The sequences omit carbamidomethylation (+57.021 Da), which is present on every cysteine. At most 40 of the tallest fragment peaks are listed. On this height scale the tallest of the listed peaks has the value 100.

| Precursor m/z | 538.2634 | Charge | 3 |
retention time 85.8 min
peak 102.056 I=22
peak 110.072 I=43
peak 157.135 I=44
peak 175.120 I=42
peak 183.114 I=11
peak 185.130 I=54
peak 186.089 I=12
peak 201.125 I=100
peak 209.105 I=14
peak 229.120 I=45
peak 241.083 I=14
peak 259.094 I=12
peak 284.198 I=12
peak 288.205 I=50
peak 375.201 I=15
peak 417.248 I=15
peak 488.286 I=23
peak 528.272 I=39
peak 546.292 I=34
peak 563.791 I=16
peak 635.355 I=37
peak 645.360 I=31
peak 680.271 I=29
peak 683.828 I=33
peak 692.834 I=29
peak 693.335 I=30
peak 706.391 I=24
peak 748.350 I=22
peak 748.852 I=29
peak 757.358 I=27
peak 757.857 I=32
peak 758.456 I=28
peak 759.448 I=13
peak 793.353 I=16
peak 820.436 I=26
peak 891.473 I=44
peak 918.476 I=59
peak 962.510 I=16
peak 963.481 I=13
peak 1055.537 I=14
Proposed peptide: VQ[+0.9840]EEAHCLVEELR - 99%
Modifications: deamidation on Q2 | Molecular formula: C67H109N19O25S | Calculated mass: 1611.7563 Da | Matched intensity: 64% | Backbone bonds with an ion: 10 of 12 | Taxon: Homo sapiens | Residues the ladder does not order: C7-L8
Peak assignments: 102.06 E immonium, 110.07 H immonium, 175.12 y(1)+, 201.13 a(2)+, 209.11 AH internal, 229.12 b(2)+, 241.08 Q[+0.9840]E-H2O internal, 259.09 Q[+0.9840]E internal, 288.21 y(2)+, 417.25 y(3)+, 528.27 y(8)++, 546.29 y(4)+, 563.79 y(9)++, 645.36 y(5)+, 683.83 y(11)-H2O++, 692.83 y(11)++, 693.34 y(11)++ isotope, 748.35 y(12)-H2O++, 748.85 y(12)-H2O++ isotope, 757.36 y(12)++, 757.86 y(12)++ isotope, 918.48 y(7)+, 1055.54 y(8)+

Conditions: The sample analysed here came from Homo sapiens. Conditions of this sample: method: Q Exactive, LC-MS/MS. For digestion, trypsin was used. Ion dissociation was performed by HCD.